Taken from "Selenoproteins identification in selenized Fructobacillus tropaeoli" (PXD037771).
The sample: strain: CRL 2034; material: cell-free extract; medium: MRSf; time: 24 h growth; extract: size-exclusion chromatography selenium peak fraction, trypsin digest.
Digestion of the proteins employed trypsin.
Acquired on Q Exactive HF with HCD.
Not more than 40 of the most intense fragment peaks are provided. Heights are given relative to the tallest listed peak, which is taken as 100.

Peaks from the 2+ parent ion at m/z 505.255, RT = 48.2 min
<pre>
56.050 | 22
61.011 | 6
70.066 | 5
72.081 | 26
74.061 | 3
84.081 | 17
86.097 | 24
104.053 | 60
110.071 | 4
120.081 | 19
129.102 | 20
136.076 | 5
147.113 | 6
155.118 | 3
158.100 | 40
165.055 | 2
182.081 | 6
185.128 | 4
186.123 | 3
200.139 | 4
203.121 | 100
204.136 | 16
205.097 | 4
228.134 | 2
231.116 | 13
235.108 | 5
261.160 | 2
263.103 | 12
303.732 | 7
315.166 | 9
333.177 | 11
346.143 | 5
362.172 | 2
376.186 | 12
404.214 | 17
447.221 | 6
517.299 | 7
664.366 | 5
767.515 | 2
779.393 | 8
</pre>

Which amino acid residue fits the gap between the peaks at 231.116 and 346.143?
The gap equals 115.027 and corresponds to aspartate (D), which has a residue mass of 115.027.

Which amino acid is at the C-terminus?
K, that is, lysine.

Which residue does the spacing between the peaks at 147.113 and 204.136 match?
The observed gap, 57.023, agrees with the residue mass of glycine (G), 57.021.

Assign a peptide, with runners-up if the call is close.
MVDFLAEGK
Confidence: confident

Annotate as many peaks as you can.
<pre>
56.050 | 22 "none"
61.011 | 6 "none"
70.066 | 5 "none"
72.081 | 26 "V immonium"
74.061 | 3 "none"
84.081 | 17 "K-NH3 immonium"
86.097 | 24 "L/I immonium"
104.053 | 60 "M immonium"
110.071 | 4 "none"
120.081 | 19 "F immonium"
129.102 | 20 "y1-H2O"
136.076 | 5 "none"
147.113 | 6 "y1"
155.118 | 3 "none"
158.100 | 40 "none"
165.055 | 2 "none"
182.081 | 6 "none"
185.128 | 4 "internal LA"
186.123 | 3 "y2-H2O"
200.139 | 4 "none"
203.121 | 100 "a2"
204.136 | 16 "y2"
205.097 | 4 "none"
228.134 | 2 "none"
231.116 | 13 "b2"
235.108 | 5 "internal DF-CO"
261.160 | 2 "internal FL"
263.103 | 12 "internal DF"
303.732 | 7 "none"
315.166 | 9 "y3-H2O"
333.177 | 11 "y3"
346.143 | 5 "b3"
362.172 | 2 "internal VDF"
376.186 | 12 "internal DFL"
404.214 | 17 "y4"
447.221 | 6 "internal DFLA"
517.299 | 7 "y5"
664.366 | 5 "y6"
767.515 | 2 "none"
779.393 | 8 "y7"
</pre>

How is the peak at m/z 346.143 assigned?
m/z 346.143 corresponds to b3, i.e. the first 3 residues (MVD), charge 1+.

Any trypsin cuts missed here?
It has none.

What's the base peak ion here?
What appears at m/z 203.121 is a2, namely the first 2 residues (MV), charge 1+, minus CO.

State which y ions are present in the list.
y1, y2, y3, y4, y5, y6 and y7.